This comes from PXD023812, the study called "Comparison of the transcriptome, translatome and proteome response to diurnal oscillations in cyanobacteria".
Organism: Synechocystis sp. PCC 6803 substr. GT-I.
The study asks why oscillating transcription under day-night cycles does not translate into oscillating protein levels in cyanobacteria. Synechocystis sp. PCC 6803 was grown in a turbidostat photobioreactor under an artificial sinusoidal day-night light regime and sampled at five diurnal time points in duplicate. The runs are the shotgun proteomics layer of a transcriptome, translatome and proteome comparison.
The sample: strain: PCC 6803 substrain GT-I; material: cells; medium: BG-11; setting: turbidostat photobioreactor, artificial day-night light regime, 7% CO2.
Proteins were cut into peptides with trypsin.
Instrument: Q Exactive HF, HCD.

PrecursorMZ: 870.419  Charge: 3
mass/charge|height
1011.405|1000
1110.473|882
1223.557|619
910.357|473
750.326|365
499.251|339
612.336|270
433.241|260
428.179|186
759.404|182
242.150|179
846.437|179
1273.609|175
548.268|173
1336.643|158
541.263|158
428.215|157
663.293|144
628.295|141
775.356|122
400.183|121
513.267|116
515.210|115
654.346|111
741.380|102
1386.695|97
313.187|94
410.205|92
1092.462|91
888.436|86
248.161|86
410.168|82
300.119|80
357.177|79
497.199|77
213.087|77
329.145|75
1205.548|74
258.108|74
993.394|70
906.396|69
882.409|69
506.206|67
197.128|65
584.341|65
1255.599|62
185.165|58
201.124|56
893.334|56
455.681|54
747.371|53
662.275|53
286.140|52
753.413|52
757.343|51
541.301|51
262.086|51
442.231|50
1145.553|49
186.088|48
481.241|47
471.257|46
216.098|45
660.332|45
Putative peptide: AAVADAIFSPDSQIIVTC[+57.0215]SDDGQTK
Chance of being right: 0.99
Calculated monoisotopic mass: 2608.2327 Da
Intensity explained: 84%
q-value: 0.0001
From protein: WD repeat-containing protein slr1409 (slr1409, P73594)
Species: Synechocystis sp.
Precursor neutral mass: 2608.235 Da
Residues the ladder does not order: A1-V3, P10-S12, G22-Q23, T24-K25
Fragment ions: 186.088: internal-GQ; 201.124: internal-VT; 213.087: internal-PD; 216.098: internal-SQ; 242.150: b3; 248.161: y2; 258.108: internal-ADA; 262.086: internal-TC[+57.0215]; 286.140: internal-VAD; 300.119: internal-SPD; 313.187: b4; 357.177: internal-AVAD; 410.205: b5-H2O; 428.179: internal-PDSQ; 428.215: b5; 433.241: y4; 455.681: y8++; 471.257: a6; 481.241: b6-H2O; 497.199: y9-H2O++; 499.251: b6; 506.206: y9++; 541.263: internal-PDSQI; 548.268: y5; 584.341: a7; 612.336: b7; 654.346: internal-PDSQII; 663.293: y6; 750.326: y7; 759.404: b8; 846.437: b9; 882.409: y16++; 893.334: y8-NH3; 910.357: y8; 993.394: y9-H2O; 1011.405: y9; 1092.462: y10-H2O; 1110.473: y10; 1145.553: b12; 1205.548: y11-H2O; 1223.557: y11; 1255.599: b13-H2O; 1273.609: b13; 1336.643: y12; 1386.695: b14